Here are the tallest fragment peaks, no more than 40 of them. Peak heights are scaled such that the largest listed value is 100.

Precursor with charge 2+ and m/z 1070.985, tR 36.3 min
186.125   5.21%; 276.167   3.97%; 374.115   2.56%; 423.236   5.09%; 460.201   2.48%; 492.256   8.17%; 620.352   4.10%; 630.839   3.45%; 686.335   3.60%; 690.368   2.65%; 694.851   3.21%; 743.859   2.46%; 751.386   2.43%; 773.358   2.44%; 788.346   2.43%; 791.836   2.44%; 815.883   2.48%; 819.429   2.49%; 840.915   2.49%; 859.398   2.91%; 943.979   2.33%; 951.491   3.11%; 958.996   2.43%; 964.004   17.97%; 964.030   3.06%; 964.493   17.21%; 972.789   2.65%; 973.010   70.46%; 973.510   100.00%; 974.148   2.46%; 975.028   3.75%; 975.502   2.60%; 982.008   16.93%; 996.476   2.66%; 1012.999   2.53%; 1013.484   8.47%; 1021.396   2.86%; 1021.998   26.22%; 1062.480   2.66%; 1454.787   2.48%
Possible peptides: {"NVLTEESVVRES[Phospho]KS[Phospho]FTR": "60%", "NVLTEES[Phospho]VVRESKS[Phospho]FTR": "25%", "none of these": "15%"}
These differ only in where the modification sits.
From protein: C5a anaphylatoxin chemotactic receptor 1 (C5AR1, P21730)
Measured neutral mass: 2139.955 Da
Assigned peaks for the leading candidate: [(186.13, "a2"), (276.17, "y2"), (423.24, "y3"), (492.26, "y4-H3PO4"), (620.35, "y5-H3PO4"), (686.34, "b6"), (743.86, "y12-H3PO4(2+)"), (773.36, "b7"), (1022.00, "p-H3PO4(2+)"), (1062.48, "p-NH3(2+)")]

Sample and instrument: The sample was prepared from Homo sapiens. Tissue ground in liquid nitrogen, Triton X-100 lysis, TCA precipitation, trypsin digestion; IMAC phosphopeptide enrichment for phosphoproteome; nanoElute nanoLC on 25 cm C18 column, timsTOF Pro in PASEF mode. The proteins were cleaved with trypsin.